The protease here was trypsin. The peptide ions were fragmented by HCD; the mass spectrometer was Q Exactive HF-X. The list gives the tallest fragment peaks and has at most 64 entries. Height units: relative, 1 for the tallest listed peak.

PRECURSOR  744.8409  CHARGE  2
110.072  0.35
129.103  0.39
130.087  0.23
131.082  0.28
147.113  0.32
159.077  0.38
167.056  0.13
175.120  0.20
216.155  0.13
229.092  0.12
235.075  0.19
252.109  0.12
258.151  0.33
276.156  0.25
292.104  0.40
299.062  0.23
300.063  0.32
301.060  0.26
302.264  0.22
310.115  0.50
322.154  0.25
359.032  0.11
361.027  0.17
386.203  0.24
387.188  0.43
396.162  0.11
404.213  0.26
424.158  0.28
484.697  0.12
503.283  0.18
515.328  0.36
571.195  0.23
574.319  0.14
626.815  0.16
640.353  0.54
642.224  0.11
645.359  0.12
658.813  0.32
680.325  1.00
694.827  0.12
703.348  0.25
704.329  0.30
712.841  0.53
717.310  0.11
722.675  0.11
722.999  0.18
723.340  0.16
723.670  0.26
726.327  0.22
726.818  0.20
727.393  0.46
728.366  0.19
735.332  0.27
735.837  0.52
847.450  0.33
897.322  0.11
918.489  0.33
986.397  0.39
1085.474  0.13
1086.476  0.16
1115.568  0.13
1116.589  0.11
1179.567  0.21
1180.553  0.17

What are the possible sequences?
#1 GDHNM[Oxidation]ATTAAVQEK (prob. 0.99)

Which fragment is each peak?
{"H immonium": 110.07, "y1-H2O": 129.10, "y1-NH3": 130.09, "y1": 147.11, "y2": 276.16, "b3-H2O": 292.10, "b3": 310.12, "y3-H2O": 386.20, "y3-NH3": 387.19, "a4": 396.16, "y3": 404.21, "b4": 424.16, "b10-H2O 2+": 484.70, "y4": 503.28, "b5": 571.20, "y5": 574.32, "y12-CH4SO 2+": 626.82, "b6": 642.22, "y6": 645.36, "y12 2+": 658.81, "precursor-CH4SO 2+": 712.84, "precursor-H2O 2+": 735.84, "y8": 847.45, "y9": 918.49, "b10": 986.40, "b11": 1085.47, "b11 13C": 1086.48, "y11-CH4SO": 1115.57, "y11": 1179.57}

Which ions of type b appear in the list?
b3, b4, b5, b6, b10 and b11.

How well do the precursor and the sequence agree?
The computed m/z is 744.8410; the error is therefore -0.1 ppm.